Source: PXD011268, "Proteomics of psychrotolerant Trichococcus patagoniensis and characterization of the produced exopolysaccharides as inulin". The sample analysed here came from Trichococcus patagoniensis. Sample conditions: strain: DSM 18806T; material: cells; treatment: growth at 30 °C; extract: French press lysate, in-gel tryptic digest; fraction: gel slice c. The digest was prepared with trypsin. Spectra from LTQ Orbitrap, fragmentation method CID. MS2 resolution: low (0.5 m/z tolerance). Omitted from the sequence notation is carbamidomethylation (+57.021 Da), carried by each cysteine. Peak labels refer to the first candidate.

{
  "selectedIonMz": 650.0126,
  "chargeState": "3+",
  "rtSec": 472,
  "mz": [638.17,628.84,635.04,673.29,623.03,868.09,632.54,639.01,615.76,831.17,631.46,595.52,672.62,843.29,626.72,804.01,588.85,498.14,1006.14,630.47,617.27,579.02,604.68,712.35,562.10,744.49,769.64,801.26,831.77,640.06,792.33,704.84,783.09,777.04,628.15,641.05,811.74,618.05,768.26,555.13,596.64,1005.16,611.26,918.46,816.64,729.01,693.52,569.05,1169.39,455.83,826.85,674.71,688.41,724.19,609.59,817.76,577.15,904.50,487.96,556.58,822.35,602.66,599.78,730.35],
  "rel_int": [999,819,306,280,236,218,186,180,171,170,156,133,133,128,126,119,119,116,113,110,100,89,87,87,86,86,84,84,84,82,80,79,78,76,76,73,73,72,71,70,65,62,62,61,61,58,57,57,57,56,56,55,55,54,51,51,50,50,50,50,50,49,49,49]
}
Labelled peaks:
- y6, 673.29
- y7 +A, 744.49
- y9 +SS, 918.46
- y15 2+, 730.35
- y16 2+ +M[+15.9949], 804.01
- y17 2+ +K, 868.09
- y17 3+, 579.02
- b6, 688.41
- b13 2+, 638.17
- b16 2+ +PTQ, 801.26
Likeliest peptide: NVKM[+15.9949]AKPASSSSAPTQTVK (0.99)
Mods: oxidation on M4
Elemental formula: C81H142N24O29S
Calculated mass: 1947.0095 Da
Mass error: +3.3 ppm
Explained intensity: 26%
Bond coverage: 8 of 18
Protein match: Membrane protein insertase YidC (yidC, A0A2T5ILF0)
Position in protein: 271-289
Taxon: Trichococcus patagoniensis
Precursor neutral mass: 1947.016 Da
Residues the ladder does not order: N1-V2, A5-K6, P7-S10, P14-Q16, T17-K19